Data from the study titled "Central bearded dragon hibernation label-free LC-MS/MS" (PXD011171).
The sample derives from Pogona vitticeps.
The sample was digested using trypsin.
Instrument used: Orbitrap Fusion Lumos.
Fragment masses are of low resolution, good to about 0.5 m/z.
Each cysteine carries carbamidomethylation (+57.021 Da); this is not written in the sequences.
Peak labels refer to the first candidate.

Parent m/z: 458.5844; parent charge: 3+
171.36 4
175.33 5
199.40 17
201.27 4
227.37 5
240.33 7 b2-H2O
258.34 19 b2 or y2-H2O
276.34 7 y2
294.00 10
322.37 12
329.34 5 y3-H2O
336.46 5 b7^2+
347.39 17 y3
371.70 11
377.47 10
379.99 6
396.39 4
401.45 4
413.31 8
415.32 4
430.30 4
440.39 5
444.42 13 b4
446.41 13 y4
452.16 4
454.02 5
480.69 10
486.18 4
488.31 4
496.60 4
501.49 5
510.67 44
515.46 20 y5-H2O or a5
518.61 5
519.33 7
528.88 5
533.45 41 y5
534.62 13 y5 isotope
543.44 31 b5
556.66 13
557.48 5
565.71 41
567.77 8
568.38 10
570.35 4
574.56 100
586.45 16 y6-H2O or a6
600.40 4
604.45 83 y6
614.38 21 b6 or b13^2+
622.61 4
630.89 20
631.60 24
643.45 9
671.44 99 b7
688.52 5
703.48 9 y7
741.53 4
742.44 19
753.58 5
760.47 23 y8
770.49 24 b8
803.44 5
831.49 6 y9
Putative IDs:
  TREGVAGVASVAEK - secure
Modifications: none | Precursor error: +0.2 ppm | Explained intensity: 49% | Backbone bonds with an ion: 9 of 13 | From protein: Beta-synuclein (SNCB, A0ABM5FKZ3) | Residues: 44-57 | Neutral mass: 1372.731 Da | Order not shown by the fragments: T1-G4, E13-K14